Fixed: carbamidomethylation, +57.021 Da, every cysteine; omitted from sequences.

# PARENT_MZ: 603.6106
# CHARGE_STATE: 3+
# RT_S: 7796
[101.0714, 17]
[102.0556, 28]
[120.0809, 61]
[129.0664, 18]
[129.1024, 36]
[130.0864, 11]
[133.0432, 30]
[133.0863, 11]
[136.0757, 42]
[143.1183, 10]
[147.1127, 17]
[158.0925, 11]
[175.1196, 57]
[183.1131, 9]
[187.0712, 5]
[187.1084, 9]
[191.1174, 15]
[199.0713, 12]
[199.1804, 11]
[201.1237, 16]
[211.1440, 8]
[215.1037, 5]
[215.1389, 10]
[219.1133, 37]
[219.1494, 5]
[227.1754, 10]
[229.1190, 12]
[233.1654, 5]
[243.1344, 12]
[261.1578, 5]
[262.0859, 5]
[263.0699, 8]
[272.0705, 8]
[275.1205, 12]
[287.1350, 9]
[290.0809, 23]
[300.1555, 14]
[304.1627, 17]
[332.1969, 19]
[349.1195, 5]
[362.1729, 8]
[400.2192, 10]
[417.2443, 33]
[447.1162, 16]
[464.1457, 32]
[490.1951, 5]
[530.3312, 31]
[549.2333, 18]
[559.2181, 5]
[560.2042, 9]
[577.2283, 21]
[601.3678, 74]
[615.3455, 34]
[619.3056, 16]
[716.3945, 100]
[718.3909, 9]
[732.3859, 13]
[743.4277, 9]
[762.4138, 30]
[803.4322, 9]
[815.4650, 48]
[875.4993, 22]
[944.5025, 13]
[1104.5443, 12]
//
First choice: NSM(+15.99)DIQCEVDALLER [almost certain]
Mods: oxidation on M3; Theoretical neutral mass: 1807.8080 Da; Precursor error: +1.1 ppm; Share of listed intensity explained: 60%; Protein match: Kinesin-like protein KIF23 (KIF23, Q02241)
Annotated peaks:
101.07,imm. Q
102.06,imm. E
133.04,imm. C(cam)
158.09,y1-NH3
175.12,y1
187.07,int. DA
187.11,int. VD-CO
199.18,int. LL-CO
201.12,int. DI-CO
215.10,int. VD
215.14,int. LE-CO
227.18,int. LL
229.12,int. DI
243.13,int. LE
262.09,int. CE-CO
263.07,int. M(+15.99)D
272.07,int. CE-H2O
287.14,y2-NH3
290.08,int. CE
300.16,int. DAL
304.16,y2
349.12,b3
400.22,y3-NH3
417.24,y3
447.12,b4-NH3
464.15,b4
530.33,y4
549.23,a5
559.22,b5-H2O
560.20,b5-NH3
577.23,b5
601.37,y5
716.39,y6
815.47,y7
944.50,y8
1104.54,y9

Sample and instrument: Sampled organism(s): Homo sapiens. Sample details: material: purified centrosomes; extract: centrosome fraction; method: nanoLC-MS/MS, Q Exactive. Digest: trypsin. Fragmented using HCD.